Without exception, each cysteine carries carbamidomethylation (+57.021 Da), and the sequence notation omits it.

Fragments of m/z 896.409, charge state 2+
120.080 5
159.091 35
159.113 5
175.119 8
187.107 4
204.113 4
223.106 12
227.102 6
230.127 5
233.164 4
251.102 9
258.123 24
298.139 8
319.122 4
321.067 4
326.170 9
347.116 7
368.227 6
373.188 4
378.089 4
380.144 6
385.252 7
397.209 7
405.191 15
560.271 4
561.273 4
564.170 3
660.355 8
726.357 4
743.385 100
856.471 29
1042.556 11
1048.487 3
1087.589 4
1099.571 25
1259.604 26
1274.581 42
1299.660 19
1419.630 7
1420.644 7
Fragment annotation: 175.119 = y1, 385.252 = y3, 743.385 = y6, 856.471 = y7, 1042.556 = y8, 1099.571 = y9, 1259.604 = y10, 1419.630 = y11, 187.107 = b2, 373.188 = b3, 368.227 = y3-17, 726.357 = y6-17, 159.113 = a2, 319.122 = internal WC-28, 321.067 = internal CC, 347.116 = internal WC, 378.089 = internal CCG, 564.170 = internal WCCG, 159.091 = imm W, 1420.644 = y11 13C
Candidate: SVWCCGWLPCTPLR
Confidence in the match: almost certain
Modifications: only the fixed ones; Formula: C79H118N22O20S3; Calculated mass: 1790.8055 Da; Matched intensity: 60%; Neutral mass: 1790.803 Da; Order not fixed by the main ion series: S1-V2, P9-T11, P12-L13

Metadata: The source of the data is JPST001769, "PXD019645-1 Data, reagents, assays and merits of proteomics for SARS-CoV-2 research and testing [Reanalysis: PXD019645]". Digestion of the proteins employed trypsin. The instrument was Orbitrap Fusion Lumos.